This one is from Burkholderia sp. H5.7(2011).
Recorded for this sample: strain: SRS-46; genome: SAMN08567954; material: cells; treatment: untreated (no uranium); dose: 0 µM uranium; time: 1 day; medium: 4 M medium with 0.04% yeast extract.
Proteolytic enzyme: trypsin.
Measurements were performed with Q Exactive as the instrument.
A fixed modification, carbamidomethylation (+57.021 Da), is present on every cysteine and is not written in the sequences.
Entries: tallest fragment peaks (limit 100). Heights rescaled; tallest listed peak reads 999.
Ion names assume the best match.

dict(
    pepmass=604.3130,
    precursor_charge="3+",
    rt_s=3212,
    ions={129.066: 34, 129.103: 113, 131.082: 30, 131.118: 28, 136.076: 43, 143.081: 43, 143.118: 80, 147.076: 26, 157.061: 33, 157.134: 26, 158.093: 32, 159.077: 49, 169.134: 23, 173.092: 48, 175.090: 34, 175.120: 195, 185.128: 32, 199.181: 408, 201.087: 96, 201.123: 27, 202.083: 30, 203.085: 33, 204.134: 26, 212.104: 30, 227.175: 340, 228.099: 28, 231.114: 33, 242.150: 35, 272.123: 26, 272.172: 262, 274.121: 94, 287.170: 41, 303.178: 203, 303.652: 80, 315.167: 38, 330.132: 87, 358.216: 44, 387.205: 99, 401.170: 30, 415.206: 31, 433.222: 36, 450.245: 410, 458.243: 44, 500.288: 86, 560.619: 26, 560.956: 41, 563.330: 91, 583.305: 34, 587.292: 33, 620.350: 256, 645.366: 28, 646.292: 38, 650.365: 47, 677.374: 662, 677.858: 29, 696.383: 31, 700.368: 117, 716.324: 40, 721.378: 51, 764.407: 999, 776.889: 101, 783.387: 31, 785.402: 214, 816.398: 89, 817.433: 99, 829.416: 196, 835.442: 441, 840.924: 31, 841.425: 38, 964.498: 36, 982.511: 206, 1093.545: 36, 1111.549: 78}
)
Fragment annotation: y1 = 175.120 | y3 = 303.178 | y4 = 450.245 | y5 = 563.330 | y6 = 620.350 | y7 = 677.374 | y8 = 764.407 | y9 = 835.442 | y10 = 982.511 | y11 = 1111.549 | b2 = 227.175 | b3 = 358.216 | b5 = 500.288 | b7 = 700.368 | b8 = 829.416 | y1-NH3 = 158.093 | y4-NH3 = 433.222 | y9-H2O = 817.433 | y10-H2O = 964.498 | y11-H2O = 1093.545 | a2 = 199.181 | int. GA = 129.066 | int. AS-CO = 131.082 | int. AA = 143.081 | int. AS = 159.077 | int. AE-CO = 173.092 | int. MA-CO = 175.090 | int. AE = 201.087 | int. SGG = 202.083 | int. MA = 203.085 | int. AAE = 272.123 | int. MAA = 274.121 | int. SGGL = 315.167 | int. AEE = 330.132 | int. LMAA = 387.205 | int. AAEE = 401.170
Likeliest peptide: ILMAAAEEFASGGLFGAR
Probability: 99%
Measured neutral mass: 1809.917 Da
Order taken from the database: A6-E7, G16-A17